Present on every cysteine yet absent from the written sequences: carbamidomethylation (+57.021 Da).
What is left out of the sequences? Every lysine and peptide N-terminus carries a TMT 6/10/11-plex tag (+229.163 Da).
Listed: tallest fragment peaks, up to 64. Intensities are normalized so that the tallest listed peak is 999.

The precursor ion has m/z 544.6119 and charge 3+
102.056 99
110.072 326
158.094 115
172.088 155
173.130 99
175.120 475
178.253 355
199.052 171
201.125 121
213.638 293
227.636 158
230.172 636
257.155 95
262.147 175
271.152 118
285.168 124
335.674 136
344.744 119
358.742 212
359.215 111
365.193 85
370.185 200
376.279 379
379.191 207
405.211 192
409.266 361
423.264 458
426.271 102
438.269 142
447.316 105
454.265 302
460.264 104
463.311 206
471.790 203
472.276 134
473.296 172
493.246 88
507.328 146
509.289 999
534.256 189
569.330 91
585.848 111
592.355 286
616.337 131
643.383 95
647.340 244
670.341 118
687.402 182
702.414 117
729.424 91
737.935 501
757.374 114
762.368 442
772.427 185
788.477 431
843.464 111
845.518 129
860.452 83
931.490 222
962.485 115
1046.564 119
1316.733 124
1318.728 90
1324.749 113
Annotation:
* 230.172 = cleaved tag
* 175.120 = y1
* 762.368 = y6
* 110.072 = imm H
* 454.265 = b2
* 647.340 = y5
* 379.191 = b5^2+
* 370.185 = b5-H2O^2+
* 405.211 = y3
* 534.256 = y4
* 262.147 = b3-H2O^2+
* 227.636 = b2^2+
* 335.674 = b4^2+
* 670.341 = b4
* 271.152 = b3^2+
* 158.094 = y1-NH3
* 962.485 = y8
* 757.374 = b5
* 426.271 = a2
* 102.056 = imm E
* 493.246 = b7^2+
Candidate sequences:
1) SHSESIN(+0.98)IETER | firm, 99%
PTMs: deamidation on N7 | Calculated monoisotopic mass: 1630.8001 Da | Cleavages seen: 9 of 11 | Observed mass: 1630.814 Da | Order taken from the database: S1-H2, T10-E11

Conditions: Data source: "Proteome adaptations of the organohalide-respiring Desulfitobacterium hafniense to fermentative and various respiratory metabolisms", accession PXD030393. The specimen is from Desulfitobacterium hafniense DCB-2. Experimental condition: strain: DCB-2; material: cells; extract: OFF-Gel peptide fraction; fraction: 02. The enzyme used for digestion was trypsin. These are HCD spectra acquired on Orbitrap Fusion Lumos.